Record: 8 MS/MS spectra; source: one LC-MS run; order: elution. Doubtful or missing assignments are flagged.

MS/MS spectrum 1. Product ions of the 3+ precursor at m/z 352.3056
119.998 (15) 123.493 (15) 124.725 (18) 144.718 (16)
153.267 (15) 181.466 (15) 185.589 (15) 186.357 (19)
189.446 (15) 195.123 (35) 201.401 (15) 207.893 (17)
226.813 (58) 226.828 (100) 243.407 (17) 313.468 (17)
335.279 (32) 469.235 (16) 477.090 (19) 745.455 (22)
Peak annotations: nothing assigned
Proposed sequence: no peptide assigned

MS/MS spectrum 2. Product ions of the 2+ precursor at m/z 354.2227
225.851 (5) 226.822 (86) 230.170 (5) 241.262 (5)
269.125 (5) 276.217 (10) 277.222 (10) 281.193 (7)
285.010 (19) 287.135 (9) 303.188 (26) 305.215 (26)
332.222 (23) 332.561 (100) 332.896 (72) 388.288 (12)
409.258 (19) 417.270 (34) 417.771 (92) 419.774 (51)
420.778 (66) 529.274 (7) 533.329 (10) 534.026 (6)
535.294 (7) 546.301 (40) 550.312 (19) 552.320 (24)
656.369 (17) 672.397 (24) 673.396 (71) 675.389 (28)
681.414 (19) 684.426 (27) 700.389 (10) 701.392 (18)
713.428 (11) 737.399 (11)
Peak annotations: nothing assigned
Proposed sequence: not identified

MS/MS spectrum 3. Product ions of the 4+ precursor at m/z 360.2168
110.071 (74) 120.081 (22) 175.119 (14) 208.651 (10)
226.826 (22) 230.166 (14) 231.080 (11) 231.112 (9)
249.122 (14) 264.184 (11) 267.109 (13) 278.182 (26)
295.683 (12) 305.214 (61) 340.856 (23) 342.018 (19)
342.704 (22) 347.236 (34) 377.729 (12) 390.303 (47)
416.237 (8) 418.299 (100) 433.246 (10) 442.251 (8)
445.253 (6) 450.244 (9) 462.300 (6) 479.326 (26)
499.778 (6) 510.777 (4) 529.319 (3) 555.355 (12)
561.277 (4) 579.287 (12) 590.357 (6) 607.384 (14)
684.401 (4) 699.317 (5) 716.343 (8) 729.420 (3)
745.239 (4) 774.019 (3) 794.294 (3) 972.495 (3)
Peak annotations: nothing assigned
Proposed sequence: unidentified

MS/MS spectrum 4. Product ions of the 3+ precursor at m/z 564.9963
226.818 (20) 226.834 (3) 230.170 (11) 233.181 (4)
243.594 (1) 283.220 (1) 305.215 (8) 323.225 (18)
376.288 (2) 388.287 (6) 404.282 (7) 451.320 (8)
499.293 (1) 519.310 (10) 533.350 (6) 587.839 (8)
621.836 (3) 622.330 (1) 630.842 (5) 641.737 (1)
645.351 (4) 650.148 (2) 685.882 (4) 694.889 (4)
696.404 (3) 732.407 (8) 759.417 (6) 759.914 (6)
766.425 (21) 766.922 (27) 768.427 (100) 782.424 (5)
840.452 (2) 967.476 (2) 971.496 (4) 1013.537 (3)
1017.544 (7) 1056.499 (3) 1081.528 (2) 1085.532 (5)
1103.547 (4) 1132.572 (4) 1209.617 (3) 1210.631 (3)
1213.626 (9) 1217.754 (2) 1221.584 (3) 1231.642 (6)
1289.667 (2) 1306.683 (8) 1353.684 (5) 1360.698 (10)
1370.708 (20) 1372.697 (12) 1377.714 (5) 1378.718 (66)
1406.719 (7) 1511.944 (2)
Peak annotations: nothing assigned
Proposed sequence: none found

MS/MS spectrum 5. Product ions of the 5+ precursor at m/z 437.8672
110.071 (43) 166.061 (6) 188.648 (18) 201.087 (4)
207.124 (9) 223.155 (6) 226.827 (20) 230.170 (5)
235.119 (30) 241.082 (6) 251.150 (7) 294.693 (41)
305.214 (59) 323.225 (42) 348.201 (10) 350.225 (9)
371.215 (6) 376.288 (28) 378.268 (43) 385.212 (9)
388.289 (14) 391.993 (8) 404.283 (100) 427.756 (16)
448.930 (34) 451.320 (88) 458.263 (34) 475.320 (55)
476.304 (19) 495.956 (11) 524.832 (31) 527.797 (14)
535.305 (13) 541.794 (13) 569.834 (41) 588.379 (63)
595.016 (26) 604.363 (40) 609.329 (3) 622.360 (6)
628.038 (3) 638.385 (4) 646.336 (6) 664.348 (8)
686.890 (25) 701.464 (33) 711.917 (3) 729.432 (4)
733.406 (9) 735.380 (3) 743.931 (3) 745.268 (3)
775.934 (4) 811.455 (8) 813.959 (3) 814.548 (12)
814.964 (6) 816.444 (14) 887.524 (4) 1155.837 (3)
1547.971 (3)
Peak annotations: nothing assigned
Proposed sequence: not identified

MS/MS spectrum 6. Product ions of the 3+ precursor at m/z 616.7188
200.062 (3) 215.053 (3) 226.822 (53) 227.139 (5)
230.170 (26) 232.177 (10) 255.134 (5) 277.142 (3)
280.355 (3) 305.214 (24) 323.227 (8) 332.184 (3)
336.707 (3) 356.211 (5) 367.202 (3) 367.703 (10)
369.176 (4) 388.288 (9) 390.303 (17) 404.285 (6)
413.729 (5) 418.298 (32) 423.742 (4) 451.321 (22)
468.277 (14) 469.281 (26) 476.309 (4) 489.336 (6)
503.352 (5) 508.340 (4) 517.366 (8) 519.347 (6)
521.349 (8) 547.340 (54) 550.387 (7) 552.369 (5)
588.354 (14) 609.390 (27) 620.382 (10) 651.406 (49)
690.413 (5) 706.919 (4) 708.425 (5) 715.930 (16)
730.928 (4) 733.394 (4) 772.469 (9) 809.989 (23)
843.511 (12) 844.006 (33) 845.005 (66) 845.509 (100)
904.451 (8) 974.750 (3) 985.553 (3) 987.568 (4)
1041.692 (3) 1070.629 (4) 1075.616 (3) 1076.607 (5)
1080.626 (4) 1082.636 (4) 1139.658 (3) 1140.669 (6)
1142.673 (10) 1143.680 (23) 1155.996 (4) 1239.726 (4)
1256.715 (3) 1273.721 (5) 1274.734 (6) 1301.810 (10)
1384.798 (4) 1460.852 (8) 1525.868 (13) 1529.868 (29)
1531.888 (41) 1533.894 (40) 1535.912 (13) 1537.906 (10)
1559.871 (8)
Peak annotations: 547.340 (b2); 651.406 (y6^2); 418.298 (b1); 609.390 (y3); 305.214 (cleaved tag); 451.321 (y1); 390.303 (a1); 715.930 (y7^2); 1301.810 (y6); 620.382 (b5^2); 521.349 (y4^2); 519.347 (a2); 552.369 (y2); 690.413 (b7-H2O^2); 706.919 (y7-H2O^2); 1041.692 (y4)
Proposed sequence: (+304.21)-LEPYK(+304.21)GTK(+304.21)
Estimated probability: 0.90
Calculated monoisotopic mass: 1847.1338 Da
Precursor error: +0.4 ppm

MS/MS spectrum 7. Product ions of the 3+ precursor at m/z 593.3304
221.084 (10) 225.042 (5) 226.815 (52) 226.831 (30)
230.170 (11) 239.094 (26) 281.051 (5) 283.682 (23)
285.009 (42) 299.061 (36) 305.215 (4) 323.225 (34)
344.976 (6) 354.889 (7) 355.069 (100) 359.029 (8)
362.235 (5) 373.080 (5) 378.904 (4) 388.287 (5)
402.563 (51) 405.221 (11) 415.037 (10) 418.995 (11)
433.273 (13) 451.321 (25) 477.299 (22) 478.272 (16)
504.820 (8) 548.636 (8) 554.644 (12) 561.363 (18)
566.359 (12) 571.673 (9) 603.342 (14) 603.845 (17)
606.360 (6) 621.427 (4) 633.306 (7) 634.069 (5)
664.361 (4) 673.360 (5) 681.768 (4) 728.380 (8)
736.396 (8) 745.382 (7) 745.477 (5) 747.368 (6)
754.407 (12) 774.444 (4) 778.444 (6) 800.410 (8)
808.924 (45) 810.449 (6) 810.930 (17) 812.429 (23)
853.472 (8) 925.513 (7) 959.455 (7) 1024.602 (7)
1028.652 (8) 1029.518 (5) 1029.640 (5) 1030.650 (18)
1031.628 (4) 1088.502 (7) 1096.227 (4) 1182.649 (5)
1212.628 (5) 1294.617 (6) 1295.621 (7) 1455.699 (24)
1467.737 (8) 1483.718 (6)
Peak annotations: nothing assigned
Proposed sequence: no peptide assigned

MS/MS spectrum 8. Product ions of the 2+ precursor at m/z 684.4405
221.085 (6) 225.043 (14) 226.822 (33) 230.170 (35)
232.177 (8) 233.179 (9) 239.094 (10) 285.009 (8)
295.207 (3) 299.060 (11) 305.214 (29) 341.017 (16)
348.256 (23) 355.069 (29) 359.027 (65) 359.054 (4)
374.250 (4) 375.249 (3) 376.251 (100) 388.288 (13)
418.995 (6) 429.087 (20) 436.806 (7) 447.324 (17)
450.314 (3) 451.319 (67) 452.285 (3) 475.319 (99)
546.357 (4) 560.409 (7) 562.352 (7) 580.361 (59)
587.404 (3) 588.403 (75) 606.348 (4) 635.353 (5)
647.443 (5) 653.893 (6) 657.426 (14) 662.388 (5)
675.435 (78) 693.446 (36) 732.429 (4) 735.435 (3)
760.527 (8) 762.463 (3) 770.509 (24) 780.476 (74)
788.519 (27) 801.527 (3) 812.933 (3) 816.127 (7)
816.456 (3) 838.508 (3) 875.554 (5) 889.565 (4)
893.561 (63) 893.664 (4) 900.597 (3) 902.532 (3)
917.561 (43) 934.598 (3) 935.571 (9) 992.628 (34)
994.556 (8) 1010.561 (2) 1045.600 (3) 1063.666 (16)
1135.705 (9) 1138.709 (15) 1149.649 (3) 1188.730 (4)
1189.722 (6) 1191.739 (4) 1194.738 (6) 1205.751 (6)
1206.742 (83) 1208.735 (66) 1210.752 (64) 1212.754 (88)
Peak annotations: 376.251 (b1); 475.319 (b2); 675.435 (b4); 588.403 (b3); 780.476 (y4); 451.319 (y1); 893.561 (y5); 580.361 (y2); 917.561 (b6); 693.446 (y3); 992.628 (y6); 305.214 (cleaved tag); 788.519 (b5); 770.509 (b5-H2O); 348.256 (a1); 447.324 (a2); 657.426 (b4-H2O); 760.527 (a5); 562.352 (y2-H2O); 560.409 (a3); 647.443 (a4); 875.554 (y5-H2O); 889.565 (a6); 762.463 (y4-H2O)
Proposed sequence: (+304.21)-AVLSIEK(+304.21)
Estimated probability: 0.95
Calculated monoisotopic mass: 1366.8681 Da
Precursor error: -1.2 ppm

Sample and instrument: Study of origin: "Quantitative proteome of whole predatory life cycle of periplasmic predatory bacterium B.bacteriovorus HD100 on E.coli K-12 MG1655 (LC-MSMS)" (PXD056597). Sample from Bdellovibrio bacteriovorus HD100. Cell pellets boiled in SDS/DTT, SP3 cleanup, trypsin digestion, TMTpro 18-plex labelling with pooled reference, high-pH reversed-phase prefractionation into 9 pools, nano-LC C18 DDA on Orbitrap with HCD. The sample: strain: HD100 and K-12 MG1655; material: cell pellet; genotype: wild type; medium: Ca/HEPES buffer. The protease used was trypsin. Spectrometer: Orbitrap Fusion Lumos.